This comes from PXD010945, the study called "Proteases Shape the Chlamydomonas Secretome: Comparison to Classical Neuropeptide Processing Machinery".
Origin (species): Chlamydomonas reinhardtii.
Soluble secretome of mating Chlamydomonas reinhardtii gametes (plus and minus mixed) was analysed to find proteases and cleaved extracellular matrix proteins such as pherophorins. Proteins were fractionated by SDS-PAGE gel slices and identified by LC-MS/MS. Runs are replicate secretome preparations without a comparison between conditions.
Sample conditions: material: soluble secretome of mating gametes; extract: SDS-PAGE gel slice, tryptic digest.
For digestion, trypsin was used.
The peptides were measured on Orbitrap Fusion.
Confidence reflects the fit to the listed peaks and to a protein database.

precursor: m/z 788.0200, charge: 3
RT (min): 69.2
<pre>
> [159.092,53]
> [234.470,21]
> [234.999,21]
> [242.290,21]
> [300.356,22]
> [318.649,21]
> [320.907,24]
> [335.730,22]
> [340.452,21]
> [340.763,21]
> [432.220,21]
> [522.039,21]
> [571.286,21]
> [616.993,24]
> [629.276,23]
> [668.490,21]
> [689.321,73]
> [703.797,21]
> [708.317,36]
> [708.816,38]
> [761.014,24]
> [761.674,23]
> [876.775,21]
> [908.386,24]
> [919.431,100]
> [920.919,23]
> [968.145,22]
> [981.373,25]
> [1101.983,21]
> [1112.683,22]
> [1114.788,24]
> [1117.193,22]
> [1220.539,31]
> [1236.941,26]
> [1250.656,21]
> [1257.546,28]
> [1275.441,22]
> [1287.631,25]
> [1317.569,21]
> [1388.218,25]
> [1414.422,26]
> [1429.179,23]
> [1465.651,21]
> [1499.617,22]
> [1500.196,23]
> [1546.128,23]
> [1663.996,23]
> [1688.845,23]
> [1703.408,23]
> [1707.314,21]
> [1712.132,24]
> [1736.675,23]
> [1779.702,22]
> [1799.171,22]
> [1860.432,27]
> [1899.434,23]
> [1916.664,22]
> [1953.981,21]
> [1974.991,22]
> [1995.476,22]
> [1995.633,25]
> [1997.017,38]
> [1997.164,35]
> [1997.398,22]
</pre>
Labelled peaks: 432.220 -> y3+ | 689.321 -> y5+ | 919.431 -> y7+ | 1220.539 -> y9+ | 1257.546 -> b12+ | 629.276 -> b12++ | 159.092 -> Imm-W
Likeliest peptide: IGEVHEGTATM(ox)DWMVQEQER (confidence 90%)
Modifications: oxidation on M11
Elemental formula: C98H152N28O36S2
Theoretical neutral mass: 2361.0365 Da
Backbone bonds with an ion: 5 of 19
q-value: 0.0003
Taxon: Chlamydomonas reinhardtii
Neutral mass: 2361.038 Da